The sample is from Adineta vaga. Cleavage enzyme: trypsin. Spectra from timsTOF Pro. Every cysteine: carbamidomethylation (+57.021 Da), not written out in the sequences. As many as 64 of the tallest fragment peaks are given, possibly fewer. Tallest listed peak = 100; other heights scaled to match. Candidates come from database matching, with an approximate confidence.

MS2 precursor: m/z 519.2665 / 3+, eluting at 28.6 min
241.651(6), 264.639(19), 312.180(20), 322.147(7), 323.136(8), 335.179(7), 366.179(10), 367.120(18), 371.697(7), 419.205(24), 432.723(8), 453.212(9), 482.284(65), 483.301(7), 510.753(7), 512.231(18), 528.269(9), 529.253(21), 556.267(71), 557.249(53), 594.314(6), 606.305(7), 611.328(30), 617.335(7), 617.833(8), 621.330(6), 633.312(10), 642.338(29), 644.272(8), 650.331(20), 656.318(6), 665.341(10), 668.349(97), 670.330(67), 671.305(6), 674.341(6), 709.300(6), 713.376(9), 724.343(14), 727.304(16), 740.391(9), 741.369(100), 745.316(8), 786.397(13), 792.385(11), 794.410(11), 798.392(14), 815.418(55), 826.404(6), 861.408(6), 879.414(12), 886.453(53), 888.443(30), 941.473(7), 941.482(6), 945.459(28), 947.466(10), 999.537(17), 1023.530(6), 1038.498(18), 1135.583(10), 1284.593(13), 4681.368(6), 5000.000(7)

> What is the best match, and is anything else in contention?
[Gln->pyro-Glu]-QPNPHLAFGEGIHR [99%]

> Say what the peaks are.
  312.180 y2
  323.136 b3
  482.284 y4
  529.253 a5
  557.249 b5
  611.328 y5
  617.335 y11 2+
  617.833 y11 2+ M+1
  642.338 a6
  650.331 y6-H2O
  665.341 y12-H2O 2+
  668.349 y6
  670.330 b6
  713.376 a7
  724.343 b7-NH3
  741.369 b7
  798.392 y7-NH3
  815.418 y7
  886.453 y8
  888.443 b8
  945.459 b9
  999.537 y9

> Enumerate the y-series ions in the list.
y2, y4, y5, y6, y7, y8, y9 and y11.

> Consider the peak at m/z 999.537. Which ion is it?
The signal at m/z 999.537 is annotated y9: the last 9 residues (LAFGEGIHR), charge 1+.

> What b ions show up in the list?
b3, b5, b6, b7, b8 and b9.